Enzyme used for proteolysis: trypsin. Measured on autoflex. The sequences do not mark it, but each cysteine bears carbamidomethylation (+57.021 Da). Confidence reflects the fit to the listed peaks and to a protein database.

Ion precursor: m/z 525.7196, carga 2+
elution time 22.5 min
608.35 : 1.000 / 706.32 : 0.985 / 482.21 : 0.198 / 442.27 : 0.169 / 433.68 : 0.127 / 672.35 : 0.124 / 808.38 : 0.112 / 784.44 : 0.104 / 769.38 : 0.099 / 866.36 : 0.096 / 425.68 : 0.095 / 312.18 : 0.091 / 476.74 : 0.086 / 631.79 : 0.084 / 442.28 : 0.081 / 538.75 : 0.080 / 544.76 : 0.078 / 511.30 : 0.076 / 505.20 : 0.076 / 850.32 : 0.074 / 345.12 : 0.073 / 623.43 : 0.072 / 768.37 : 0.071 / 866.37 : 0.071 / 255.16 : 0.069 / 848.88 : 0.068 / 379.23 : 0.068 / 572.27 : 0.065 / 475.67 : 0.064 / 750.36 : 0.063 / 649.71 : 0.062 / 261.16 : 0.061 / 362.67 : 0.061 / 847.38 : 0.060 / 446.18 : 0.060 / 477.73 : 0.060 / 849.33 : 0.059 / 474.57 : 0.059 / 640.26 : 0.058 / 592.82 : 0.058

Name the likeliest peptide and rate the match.
- SPCPS[+79.9663]PGIR (prob. 99%)

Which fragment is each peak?
ion	m/z
b3	345.12
y7^2	433.68
y4	442.28
p-H3PO4^2	476.74
y8^2	482.21
y5-H3PO4	511.30
y6-H3PO4	608.35
y6	706.32
y7-H3PO4	768.37
y7-NH3	849.33
y7	866.36

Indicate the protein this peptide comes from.
Guanine nucleotide exchange factor DBS (MCF2L, O15068), residues 578 to 586.